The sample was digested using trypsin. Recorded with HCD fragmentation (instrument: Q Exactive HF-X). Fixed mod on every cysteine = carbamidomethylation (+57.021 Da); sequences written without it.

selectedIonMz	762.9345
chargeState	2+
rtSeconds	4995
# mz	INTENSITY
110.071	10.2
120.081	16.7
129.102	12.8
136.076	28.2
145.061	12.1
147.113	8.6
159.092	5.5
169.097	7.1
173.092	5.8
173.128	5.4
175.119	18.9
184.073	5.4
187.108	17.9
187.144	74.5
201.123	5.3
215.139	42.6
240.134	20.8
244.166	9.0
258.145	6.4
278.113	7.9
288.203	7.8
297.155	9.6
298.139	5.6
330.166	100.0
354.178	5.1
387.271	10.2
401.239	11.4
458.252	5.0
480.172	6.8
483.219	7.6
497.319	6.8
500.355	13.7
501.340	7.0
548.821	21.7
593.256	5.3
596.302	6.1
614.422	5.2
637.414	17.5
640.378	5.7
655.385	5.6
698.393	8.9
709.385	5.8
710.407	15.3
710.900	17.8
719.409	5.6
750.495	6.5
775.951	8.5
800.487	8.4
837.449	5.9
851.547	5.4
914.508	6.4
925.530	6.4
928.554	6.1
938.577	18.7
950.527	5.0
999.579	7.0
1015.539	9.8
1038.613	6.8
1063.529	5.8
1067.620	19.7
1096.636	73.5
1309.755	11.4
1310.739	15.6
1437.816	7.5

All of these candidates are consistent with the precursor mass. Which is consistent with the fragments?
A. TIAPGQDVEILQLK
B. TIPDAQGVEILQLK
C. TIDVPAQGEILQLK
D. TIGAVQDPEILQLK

TIDVPAQGEILQLK, candidate C. Number of matched b and y ions: 5 for A, 5 for B, 11 for C and 5 for D.

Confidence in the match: 0.99
Fragment annotation: 330.166 (b3) | 187.144 (a2) | 1096.636 (y10) | 215.139 (b2) | 548.821 (y10(2+)) | 1310.739 (y12) | 129.102 (y1-H2O) | 297.155 (internal PAQ) | 147.113 (y1) | 800.487 (y7) | 483.219 (internal PAQGE) | 169.097 (internal PA) | 501.340 (y4) | 999.579 (y9) | 596.302 (internal PAQGEI) | 928.554 (y8) | 614.422 (y5) | 354.178 (internal PAQG)